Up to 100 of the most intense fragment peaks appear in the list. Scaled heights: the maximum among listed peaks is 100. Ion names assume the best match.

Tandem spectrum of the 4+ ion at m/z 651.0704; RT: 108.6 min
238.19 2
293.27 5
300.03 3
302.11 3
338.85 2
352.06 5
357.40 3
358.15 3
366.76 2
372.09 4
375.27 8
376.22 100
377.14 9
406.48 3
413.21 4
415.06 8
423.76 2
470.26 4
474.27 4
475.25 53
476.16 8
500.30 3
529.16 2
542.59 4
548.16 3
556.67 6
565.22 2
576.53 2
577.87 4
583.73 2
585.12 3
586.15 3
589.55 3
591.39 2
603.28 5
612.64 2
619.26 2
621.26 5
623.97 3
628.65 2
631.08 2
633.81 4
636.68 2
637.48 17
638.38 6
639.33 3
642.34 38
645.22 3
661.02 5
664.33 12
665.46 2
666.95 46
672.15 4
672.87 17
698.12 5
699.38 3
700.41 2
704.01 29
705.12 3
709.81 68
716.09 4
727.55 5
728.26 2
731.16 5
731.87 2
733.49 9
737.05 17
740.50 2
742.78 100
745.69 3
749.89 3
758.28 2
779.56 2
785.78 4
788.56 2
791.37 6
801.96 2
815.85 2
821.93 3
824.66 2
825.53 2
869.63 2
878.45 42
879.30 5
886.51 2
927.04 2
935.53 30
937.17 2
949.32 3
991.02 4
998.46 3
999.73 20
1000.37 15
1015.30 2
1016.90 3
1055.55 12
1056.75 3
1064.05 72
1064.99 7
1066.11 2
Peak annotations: y1 +K(tmt) 376.22, y2 +V 475.25, y3 +Q 603.28, b14^2 878.45, b15^2 +N 935.53, b16^2 +E 999.73, b16^3 666.95, b17^2 +Q 1064.05, b17^3 709.81, b18^3 +V 742.78, y1+i 377.14, y2+i 476.16
Candidate: NDPHLC(cam)DFIETHYLNEQVK(tmt)
Conf.: 99%
Lower-ranked matches: n/a
Calculated mass: 2600.2532 Da
Error: -0.3 ppm
Intensity explained: 57%
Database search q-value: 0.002
From protein: Ferritin heavy chain (FTH1, P02794)
Precursor neutral mass: 2600.252 Da
Residues the ladder does not order: N1-L14

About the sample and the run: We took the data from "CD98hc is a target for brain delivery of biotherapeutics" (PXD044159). The sample was sourced from Homo sapiens. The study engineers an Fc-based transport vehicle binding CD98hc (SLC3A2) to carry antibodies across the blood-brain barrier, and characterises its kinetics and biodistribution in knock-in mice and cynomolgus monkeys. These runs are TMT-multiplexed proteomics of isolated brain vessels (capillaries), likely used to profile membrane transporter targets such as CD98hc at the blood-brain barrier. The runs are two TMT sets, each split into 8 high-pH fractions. Digestion enzyme: trypsin. Fragmentation was carried out by CID, with Orbitrap Fusion as the instrument. Fragment masses are of low resolution, good to about 0.5 m/z.